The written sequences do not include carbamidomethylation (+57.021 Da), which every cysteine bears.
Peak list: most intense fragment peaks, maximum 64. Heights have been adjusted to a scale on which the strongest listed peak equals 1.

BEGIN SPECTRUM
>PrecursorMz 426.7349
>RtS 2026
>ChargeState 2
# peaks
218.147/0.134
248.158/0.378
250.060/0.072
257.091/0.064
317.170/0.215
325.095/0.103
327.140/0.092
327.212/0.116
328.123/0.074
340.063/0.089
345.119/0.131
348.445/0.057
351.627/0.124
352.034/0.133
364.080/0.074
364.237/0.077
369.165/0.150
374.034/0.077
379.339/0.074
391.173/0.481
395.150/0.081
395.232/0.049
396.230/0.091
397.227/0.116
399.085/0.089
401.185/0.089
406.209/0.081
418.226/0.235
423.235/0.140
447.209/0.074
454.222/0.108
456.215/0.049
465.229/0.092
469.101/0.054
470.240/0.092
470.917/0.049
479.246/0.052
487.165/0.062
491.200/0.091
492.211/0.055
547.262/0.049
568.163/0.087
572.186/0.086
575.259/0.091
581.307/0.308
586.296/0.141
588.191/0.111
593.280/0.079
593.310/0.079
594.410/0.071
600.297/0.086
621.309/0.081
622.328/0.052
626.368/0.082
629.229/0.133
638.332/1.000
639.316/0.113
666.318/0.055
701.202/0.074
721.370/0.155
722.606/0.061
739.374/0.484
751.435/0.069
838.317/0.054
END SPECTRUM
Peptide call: LTGWFTK
Chance of being right: 0.99
Backbone bonds with an ion: 5 of 6
Precursor neutral mass: 851.455 Da
Stretches of unproven order: T6-K7
Fragment annotation: 638.332 y5 | 739.374 y6 | 391.173 internal-GWF | 248.158 y2 | 581.307 y4 | 418.226 parent-NH3++ | 721.370 y6-H2O | 621.309 y5-NH3 | 395.232 y3

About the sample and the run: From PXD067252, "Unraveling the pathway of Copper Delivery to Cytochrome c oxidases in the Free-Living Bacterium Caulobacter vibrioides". The sample originates from Caulobacter vibrioides NA1000. Sample details: strain: NA1000; material: whole cells. The protease here was trypsin. Mass spectrometer used: timsTOF Pro.